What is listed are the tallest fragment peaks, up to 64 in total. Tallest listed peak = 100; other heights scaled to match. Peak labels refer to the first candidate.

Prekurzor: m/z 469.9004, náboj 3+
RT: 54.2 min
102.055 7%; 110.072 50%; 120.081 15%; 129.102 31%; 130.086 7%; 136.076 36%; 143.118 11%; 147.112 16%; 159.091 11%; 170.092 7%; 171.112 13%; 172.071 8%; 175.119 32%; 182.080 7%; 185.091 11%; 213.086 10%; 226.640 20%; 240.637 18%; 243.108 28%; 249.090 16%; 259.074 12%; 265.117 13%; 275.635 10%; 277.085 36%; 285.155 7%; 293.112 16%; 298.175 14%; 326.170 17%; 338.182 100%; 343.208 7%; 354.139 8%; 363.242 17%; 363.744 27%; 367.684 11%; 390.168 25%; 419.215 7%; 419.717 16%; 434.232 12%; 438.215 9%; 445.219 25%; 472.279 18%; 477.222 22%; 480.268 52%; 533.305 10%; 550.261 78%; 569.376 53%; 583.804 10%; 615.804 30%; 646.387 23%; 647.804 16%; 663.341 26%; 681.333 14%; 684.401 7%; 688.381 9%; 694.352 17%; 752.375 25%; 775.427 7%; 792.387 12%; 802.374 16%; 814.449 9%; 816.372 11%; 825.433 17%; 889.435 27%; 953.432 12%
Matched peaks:
175.119 y1 +R
338.182 y2 +Y
816.372 y6
953.432 y7 +H
477.222 y7 2+
647.804 y11 2+
171.112 b2 +LG
285.155 b3 +N
681.333 y5-CH4SO
752.375 y6-CH4SO
889.435 y7-CH4SO
445.219 y7-CH4SO 2+
615.804 y11-CH4SO 2+
792.387 b8-H2O
143.118 a2
243.108 GNA internal
110.072 immonium H
136.076 immonium Y
First choice: LGNAVHAM(ox)IM(ox)YR - 0.99
Modifications: oxidation on M8 and oxidation on M10 | Precursor error: -0.4 ppm | From protein: Carnitine O-palmitoyltransferase 1, muscle isoform (Cpt1b, Q924X2) | Location: 274-285 | Neutral mass: 1406.679 Da | Order taken from the database: A4-V5, A7-M10
Likely interfering peptide: RVSHIEDPALIR (3+, m/z 469.27): b3 343.208, b4 480.268, y5 569.376, y6 684.401

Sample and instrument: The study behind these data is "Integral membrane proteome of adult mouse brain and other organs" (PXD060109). Species of origin: Mus musculus. Conditions of this sample: genotype: wild type; material: heart; extract: integral membrane fraction (carbonate-extracted); time: adult. enzyme=trypsin.